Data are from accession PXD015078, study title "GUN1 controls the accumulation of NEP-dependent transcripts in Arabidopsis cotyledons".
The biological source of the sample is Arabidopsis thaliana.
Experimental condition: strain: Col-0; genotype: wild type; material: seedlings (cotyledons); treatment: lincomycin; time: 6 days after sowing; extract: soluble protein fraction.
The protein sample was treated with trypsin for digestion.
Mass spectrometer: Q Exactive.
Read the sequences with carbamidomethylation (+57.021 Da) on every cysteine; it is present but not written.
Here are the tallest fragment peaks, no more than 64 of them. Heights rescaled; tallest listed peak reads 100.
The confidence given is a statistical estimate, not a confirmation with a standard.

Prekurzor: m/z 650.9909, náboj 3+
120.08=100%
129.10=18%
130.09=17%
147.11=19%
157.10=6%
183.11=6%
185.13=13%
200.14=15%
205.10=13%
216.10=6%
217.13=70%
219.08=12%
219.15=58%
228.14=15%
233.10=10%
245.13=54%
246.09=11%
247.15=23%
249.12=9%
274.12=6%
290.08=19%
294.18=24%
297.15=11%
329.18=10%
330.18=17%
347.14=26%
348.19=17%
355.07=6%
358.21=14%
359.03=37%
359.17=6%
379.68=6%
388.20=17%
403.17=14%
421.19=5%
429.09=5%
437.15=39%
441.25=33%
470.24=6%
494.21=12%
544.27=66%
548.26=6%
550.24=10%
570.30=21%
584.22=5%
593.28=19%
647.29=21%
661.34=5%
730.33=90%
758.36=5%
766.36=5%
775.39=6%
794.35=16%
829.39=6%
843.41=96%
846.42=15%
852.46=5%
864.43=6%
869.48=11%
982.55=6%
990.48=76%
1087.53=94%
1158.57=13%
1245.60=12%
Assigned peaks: y(1)+ (147.11); y(2)+ (294.18); y(3)+ (441.25); y(4)+ (570.30); y(5)+ (730.33); y(6)+ (843.41); y(7)+ (990.48); y(8)+ (1087.53); y(8)++ (544.27); y(9)+ (1158.57); y(10)+ (1245.60); b(2)+ (247.15); b(3)+ (348.19); b(5)+ (593.28); b(8)+ (864.43); y(1)-H2O+ (129.10); y(1)-NH3+ (130.09); b(3)-H2O+ (330.18); b(7)-H2O+ (775.39); b(8)-H2O+ (846.42); a(2)+ (219.15); NL-CO internal (200.14); TM-CO internal (205.10); PF-CO internal (217.13); NL internal (228.14); TM internal (233.10); PF internal (245.13); MN internal (246.09); FT internal (249.12); IC internal (274.12); CE internal (290.08); TMN internal (347.14); PFI internal (358.21); MNL internal (359.17); ICE internal (403.17); FIC internal (421.19); CEF internal (437.15); FTMN internal (494.21); FICE internal (550.24); CEFF internal (584.22); PFICE internal (647.29); PFICEF internal (794.35); immonium F (120.08)
Leading candidate: VFTMNLSAPFICEFFK (0.99)
PTMs: only the fixed ones
Molecular formula: C93H135N19O23S2
Theoretical neutral mass: 1949.9420 Da
Matched intensity: 87%
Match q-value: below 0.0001
Observed mass: 1949.951 Da